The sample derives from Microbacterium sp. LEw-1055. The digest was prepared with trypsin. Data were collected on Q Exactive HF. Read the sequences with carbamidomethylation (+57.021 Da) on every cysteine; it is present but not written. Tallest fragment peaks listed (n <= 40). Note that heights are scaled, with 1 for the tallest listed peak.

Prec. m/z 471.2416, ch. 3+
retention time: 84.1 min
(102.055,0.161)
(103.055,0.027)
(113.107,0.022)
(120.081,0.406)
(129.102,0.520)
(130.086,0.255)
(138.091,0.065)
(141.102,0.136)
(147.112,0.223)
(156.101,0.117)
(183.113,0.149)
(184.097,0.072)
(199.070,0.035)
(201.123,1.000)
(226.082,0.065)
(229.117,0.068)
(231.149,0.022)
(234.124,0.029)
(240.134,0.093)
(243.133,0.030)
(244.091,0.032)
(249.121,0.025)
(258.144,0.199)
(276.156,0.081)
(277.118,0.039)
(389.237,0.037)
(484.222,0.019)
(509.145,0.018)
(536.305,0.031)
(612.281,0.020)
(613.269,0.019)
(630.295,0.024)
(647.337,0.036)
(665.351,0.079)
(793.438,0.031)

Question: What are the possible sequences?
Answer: DLENFKEFIEK 99%

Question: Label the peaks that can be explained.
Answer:
* 102.055 = E immonium
* 120.081 = F immonium
* 129.102 = y1-18
* 130.086 = y1-17
* 147.112 = y1
* 201.123 = a2
* 226.082 = internal-EN-18
* 229.117 = b2
* 243.133 = internal-LE
* 244.091 = internal-EN
* 249.121 = internal-EF-28
* 258.144 = y2-18
* 276.156 = y2
* 277.118 = internal-EF
* 389.237 = y3
* 536.305 = y4
* 647.337 = y5-18
* 665.351 = y5
* 793.438 = y6

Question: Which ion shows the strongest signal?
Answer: The signal at m/z 201.123 corresponds to a2, namely the first 2 residues (DL), charge 1+, minus CO.